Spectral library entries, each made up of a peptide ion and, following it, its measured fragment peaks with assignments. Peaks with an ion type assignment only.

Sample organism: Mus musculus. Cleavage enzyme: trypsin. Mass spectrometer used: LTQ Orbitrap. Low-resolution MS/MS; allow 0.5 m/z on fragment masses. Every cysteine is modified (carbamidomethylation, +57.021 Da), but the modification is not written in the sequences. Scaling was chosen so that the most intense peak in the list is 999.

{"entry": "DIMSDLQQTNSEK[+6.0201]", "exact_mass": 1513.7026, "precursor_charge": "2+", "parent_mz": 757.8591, "ions": [[360.16, 99, "b3"], [369.33, 192, "y3"], [447.25, 79, "b4"], [483.54, 265, "y4"], [544.25, 93, "b5-H2O"], [562.27, 84, "b5"], [567.49, 64, "y5-NH3"], [584.40, 524, "y5"], [585.54, 71, "y5 M+1"], [643.94, 999, "y11++"], [657.25, 146, "b6-H2O"], [675.33, 477, "b6"], [694.50, 70, "y6-H2O"], [695.47, 82, "y6-NH3"], [712.49, 606, "y6"], [749.05, 710, "precursor-H2O++"], [785.29, 102, "b7-H2O"], [803.38, 344, "b7"], [822.44, 69, "y7-H2O"], [823.51, 96, "y7-NH3"], [840.64, 578, "y7"], [913.60, 217, "b8-H2O"], [931.34, 405, "b8"], [953.73, 237, "y8"], [1032.50, 304, "b9"], [1068.52, 322, "y9"], [1128.58, 86, "b10-H2O"], [1138.58, 131, "y10-NH3"], [1155.70, 526, "y10"], [1233.54, 65, "b11"], [1286.68, 101, "y11"], [1344.59, 61, "b12-H2O"], [1362.47, 187, "b12"]]}
ID confidence: 0.99